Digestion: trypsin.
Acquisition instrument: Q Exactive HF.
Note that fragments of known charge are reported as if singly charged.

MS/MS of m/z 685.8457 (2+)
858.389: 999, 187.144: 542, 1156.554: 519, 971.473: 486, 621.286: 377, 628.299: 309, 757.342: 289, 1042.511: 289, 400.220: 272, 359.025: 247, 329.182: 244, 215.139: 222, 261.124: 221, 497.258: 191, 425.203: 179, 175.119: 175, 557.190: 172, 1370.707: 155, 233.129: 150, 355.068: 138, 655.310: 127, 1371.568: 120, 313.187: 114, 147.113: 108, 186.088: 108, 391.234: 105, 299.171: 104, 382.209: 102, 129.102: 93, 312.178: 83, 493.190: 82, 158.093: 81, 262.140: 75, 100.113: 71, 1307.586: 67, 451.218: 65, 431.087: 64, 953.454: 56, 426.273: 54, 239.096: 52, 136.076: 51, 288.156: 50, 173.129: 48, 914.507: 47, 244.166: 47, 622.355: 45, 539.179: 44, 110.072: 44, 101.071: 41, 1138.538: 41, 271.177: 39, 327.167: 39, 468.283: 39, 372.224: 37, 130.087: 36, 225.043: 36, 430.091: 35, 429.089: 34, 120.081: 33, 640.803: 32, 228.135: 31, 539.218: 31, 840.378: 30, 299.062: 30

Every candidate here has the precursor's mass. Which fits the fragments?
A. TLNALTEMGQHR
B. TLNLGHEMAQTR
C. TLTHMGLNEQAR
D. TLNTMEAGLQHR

A, that is, TLNALTEMGQHR.

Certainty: confident, 99%
Labelled peaks: Imm-Q at 101.071; Imm-H at 110.072; y1-NH3+ at 158.093; y1+ at 175.119; internal-NA at 186.088; a2+ at 187.144; b2+ at 215.139; internal-LN at 228.135; internal-LNA at 299.171; y2+ at 312.178; b3+ at 329.182; a4+ at 372.224; b4-H2O+ at 382.209; b4+ at 400.220; y4+ at 497.258; y5+ at 628.299; y6+ at 757.342; y7-H2O+ at 840.378; y7+ at 858.389; y8+ at 971.473; y9+ at 1042.511; y10-H2O+ at 1138.538; y10+ at 1156.554